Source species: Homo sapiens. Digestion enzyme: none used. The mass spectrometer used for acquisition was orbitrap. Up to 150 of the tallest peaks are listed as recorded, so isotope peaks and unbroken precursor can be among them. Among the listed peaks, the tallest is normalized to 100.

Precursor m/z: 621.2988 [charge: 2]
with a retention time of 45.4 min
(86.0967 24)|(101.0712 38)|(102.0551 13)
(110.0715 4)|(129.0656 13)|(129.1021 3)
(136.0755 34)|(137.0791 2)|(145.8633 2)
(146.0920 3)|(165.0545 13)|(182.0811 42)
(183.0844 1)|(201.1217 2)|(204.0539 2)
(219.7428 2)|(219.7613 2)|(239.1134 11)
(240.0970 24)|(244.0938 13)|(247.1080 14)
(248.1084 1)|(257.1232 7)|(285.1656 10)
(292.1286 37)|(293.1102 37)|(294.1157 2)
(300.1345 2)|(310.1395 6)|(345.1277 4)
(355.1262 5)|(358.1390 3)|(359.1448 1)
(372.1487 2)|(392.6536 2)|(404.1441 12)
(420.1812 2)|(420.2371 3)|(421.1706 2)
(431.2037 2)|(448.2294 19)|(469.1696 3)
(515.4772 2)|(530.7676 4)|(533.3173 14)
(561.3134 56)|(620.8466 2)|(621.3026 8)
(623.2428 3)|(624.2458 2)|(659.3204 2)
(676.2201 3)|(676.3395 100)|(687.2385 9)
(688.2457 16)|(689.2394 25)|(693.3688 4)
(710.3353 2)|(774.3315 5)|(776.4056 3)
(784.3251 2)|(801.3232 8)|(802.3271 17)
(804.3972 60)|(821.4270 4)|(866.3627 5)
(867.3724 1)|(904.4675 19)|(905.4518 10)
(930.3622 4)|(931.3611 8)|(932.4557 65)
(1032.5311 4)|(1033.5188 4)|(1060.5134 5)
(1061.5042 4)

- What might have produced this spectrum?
  RQYLDQQQY
Estimated confidence: 99%
Next best: none in contention

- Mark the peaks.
  86.0967: imm. L/I; 101.0712: imm. Q; 136.0755: imm. Y; 137.0791: imm. Y iso1; 182.0811: y1+; 183.0844: y1+ iso1; 244.0938: DQ internal; 257.1232: QQ internal; 285.1656: b2+; 292.1286: y2-H2O+; 293.1102: y2-NH3+; 294.1157: y2-NH3+ iso1; 310.1395: y2+; 372.1487: DQQ internal; 420.2371: a3+; 421.1706: y3-NH3+; 431.2037: b3-NH3+; 448.2294: b3+; 533.3173: a4+; 561.3134: b4+; 676.3395: b5+; 776.4056: a6+; 804.3972: b6+; 904.4675: a7+; 932.4557: b7+; 1060.5134: b8+

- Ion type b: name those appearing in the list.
  b2, b3, b4, b5, b6, b7 and b8.

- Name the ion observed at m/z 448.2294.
  Assignment for m/z 448.2294: b3+, i.e. the first 3 residues (RQY), charge 1+.

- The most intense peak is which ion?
  m/z 676.3395 is labelled b5+, which refers to the first 5 residues (RQYLD), charge 1+.

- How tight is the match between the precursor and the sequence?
  The theoretical m/z is 621.2991, which gives an error of -0.5 ppm.